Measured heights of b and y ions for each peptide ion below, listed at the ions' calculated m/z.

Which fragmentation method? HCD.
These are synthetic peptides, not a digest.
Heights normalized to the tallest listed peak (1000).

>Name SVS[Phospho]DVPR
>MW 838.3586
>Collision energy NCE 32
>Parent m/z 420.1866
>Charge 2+
Peak,mass/charge,height,Annotation
1,175.119,260,y1
2,187.108,80,b2
3,272.172,1000,y2
4,371.240,870,y3
5,486.267,260,y4
//

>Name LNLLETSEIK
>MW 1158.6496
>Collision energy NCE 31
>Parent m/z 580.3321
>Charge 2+
Peak,mass/charge,height,Annotation
1,147.113,60,y1
2,228.134,1000,b2
3,260.197,110,y2
4,341.218,340,b3
5,389.239,30,y3
6,454.302,10,b4
7,476.271,90,y4
8,577.319,260,y5
9,706.362,770,y6
10,819.446,730,y7
11,932.530,580,y8
12,1046.573,190,y9
//

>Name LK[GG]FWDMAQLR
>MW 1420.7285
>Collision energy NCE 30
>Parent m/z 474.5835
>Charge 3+
Peak,mass/charge,height,Annotation
1,175.119,140,y1
2,244.153,30,y4++
3,288.203,190,y2
4,309.673,30,y5++
5,345.192,40,b4++
6,356.229,140,b2
7,402.706,40,b5++
8,416.262,530,y3
9,487.299,1000,y4
10,503.298,130,b3
11,618.339,390,y5
12,654.830,10,y9++
13,689.377,60,b4
14,733.366,190,y6
15,804.404,310,b5
16,919.445,40,y7
17,935.444,80,b6
18,1066.514,20,y8
//

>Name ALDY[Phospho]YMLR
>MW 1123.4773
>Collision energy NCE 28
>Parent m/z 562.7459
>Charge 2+
Peak,mass/charge,height,Annotation
1,175.119,90,y1
2,185.128,150,b2
3,288.203,60,y2
4,300.155,50,b3
5,419.243,70,y3
6,470.685,60,y6++
7,527.227,180,y7++
8,543.185,20,b4
9,582.307,140,y4
10,825.336,180,y5
11,940.363,1000,y6
12,1053.448,20,y7
//

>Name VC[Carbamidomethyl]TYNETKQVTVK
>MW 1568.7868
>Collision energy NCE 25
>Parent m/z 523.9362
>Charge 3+
Peak,mass/charge,height,Annotation
1,147.113,30,y1
2,246.181,10,y2
3,260.106,180,b2
4,347.229,10,y3
5,361.154,10,b3
6,402.253,40,y7++
7,574.356,20,y5
8,605.327,100,y10++
9,655.851,1000,y11++
10,702.451,10,y6
11,735.867,660,y12++
12,803.499,10,y7
13,1046.584,20,y9
//

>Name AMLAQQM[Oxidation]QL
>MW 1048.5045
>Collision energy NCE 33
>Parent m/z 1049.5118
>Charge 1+
Peak,mass/charge,height,Annotation
1,203.085,760,b2
2,260.160,280,y2
3,316.169,1000,b3
4,387.206,510,b4
5,407.196,460,y3
6,515.265,260,b5
7,535.254,160,y4
8,643.323,290,b6
9,790.359,140,b7
//

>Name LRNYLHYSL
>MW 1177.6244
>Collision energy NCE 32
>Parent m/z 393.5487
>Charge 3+
Peak,mass/charge,height,Annotation
1,110.071,940,imm(H)
2,132.102,240,y1
3,219.134,50,y2
4,270.192,70,b2
5,274.153,10,b4++
6,330.695,10,b5++
7,384.235,160,b3
8,399.224,420,b6++
9,480.756,50,b7++
10,524.272,70,b8++
11,547.299,270,b4
12,660.383,1000,b5
13,797.442,300,b6
//

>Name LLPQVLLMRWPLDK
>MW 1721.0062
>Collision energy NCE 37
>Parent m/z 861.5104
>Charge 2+
Peak,mass/charge,height,Annotation
1,147.113,237,y1
2,227.175,184,b2
3,262.140,553,y2
4,375.224,79,y3
5,452.287,53,b4
6,472.277,500,y4
7,551.355,237,b5
8,658.356,211,y5
9,664.439,53,b6
10,699.900,105,y11++
11,748.426,447,y12++
12,814.457,211,y6
13,945.497,579,y7
14,1058.582,790,y8
15,1064.665,105,b9
16,1171.666,1000,y9
17,1270.734,763,y10
18,1398.793,132,y11
19,1495.845,421,y12
//

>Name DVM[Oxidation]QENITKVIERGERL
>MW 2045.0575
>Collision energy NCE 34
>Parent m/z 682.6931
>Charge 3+
Peak,mass/charge,height,Annotation
1,132.102,160,y1
2,215.103,540,b2
3,288.203,130,y2
4,315.688,60,y5++
5,362.138,270,b3
6,436.751,60,y7++
7,474.267,80,y4
8,486.285,100,y8++
9,550.333,150,y9++
10,600.857,560,y10++
11,630.368,90,y5
12,657.399,300,y11++
13,714.420,850,y12++
14,778.941,1000,y13++
15,842.971,940,y14++
16,916.488,270,y15++
//

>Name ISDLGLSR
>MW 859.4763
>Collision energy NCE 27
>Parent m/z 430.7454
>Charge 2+
Peak,mass/charge,height,Annotation
1,175.119,30,y1
2,201.123,220,b2
3,262.151,40,y2
4,316.150,190,b3
5,375.235,40,y3
6,432.257,440,y4
7,486.256,10,b5
8,545.341,330,y5
9,660.367,670,y6
10,747.400,1000,y7
//

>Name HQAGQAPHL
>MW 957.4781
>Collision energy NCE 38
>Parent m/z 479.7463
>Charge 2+
Peak,mass/charge,height,Annotation
1,261.625,90,b5++
2,266.125,500,b2
3,269.161,750,y2
4,297.143,60,b6++
5,337.162,90,b3
6,366.214,1000,y3
7,394.183,100,b4
8,411.217,150,y8++
9,414.199,30,b8++
10,437.251,130,y4
11,522.242,340,b5
12,593.279,690,b6
13,622.331,110,y6
14,690.332,70,b7
15,693.368,200,y7
16,821.426,50,y8
//

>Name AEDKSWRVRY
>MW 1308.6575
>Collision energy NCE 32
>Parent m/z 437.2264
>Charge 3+
Peak,mass/charge,height,Annotation
1,182.081,30,y1
2,201.087,160,b2
3,297.180,10,y4++
4,316.114,10,b3
5,338.182,30,y2
6,390.219,80,y5++
7,433.735,350,y6++
8,437.251,90,y3
9,497.783,930,y7++
10,555.296,1000,y8++
11,619.817,590,y9++
//

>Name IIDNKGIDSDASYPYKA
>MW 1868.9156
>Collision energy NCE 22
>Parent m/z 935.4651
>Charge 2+
Peak,mass/charge,height,Annotation
1,218.150,210,y2
2,227.175,80,b2
3,342.202,60,b3
4,381.213,40,y3
5,456.245,100,b4
6,478.266,1000,y4
7,584.340,220,b5
8,641.329,180,y5
9,707.846,90,y13++
10,728.361,90,y6
11,745.362,40,b14++
12,754.446,200,b7
13,764.868,690,y14++
14,799.398,260,y7
15,822.381,640,y15++
16,826.894,50,b15++
17,869.473,380,b8
18,878.923,130,y16++
19,890.941,150,b16++
20,914.425,70,y8
21,1001.457,410,y9
22,1071.532,200,b10
23,1116.484,270,y10
24,1142.569,60,b11
25,1229.601,170,b12
26,1286.590,540,y12
27,1392.664,420,b13
28,1414.685,40,y13
29,1643.755,50,y15
30,1652.780,50,b15
//

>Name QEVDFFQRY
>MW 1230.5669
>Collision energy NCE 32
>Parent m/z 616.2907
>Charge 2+
Peak,mass/charge,height,Annotation
1,182.081,40,y1
2,258.108,250,b2
3,338.182,200,y2
4,357.177,70,b3
5,380.692,20,y5++
6,466.241,380,y3
7,525.754,270,b8++
8,613.309,800,y4
9,760.378,880,y5
10,875.405,1000,y6
11,974.473,720,y7
12,1103.516,130,y8
//